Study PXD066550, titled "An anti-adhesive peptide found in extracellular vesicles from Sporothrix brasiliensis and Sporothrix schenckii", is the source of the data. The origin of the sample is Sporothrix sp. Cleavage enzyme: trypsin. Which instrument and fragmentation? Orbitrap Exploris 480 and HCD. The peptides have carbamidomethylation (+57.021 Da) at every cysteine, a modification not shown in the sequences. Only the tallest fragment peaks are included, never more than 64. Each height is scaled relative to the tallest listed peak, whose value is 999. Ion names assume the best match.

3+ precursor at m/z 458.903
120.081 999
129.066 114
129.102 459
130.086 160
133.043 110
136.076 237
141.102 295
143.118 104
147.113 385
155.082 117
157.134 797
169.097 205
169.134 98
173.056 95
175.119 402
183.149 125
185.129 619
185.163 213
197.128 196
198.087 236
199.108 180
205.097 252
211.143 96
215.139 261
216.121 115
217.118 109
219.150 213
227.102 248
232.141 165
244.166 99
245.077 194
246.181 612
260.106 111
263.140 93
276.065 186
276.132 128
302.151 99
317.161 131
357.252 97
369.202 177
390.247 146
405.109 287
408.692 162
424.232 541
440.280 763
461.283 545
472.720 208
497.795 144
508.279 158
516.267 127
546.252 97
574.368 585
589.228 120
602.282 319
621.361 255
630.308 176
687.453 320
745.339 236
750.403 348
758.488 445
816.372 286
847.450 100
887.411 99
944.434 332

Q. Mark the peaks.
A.
y1	175.119
y2	232.141
y3	369.202
y4	516.267
y5	630.308
y6	745.339
y7	816.372
y7^2	408.692
y8	887.411
y9	944.434
y9^2	472.720
y10^2	546.252
b2	185.129
a2	157.134
FGA internal	276.132
immonium F	120.081

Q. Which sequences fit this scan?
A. ALVFGAADNFHGR
Probability correct: 0.99
Lower-ranked matches: nothing close

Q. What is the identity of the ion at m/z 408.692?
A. At m/z 408.692: y7^2, corresponding to the last 7 residues (ADNFHGR), charge 2+.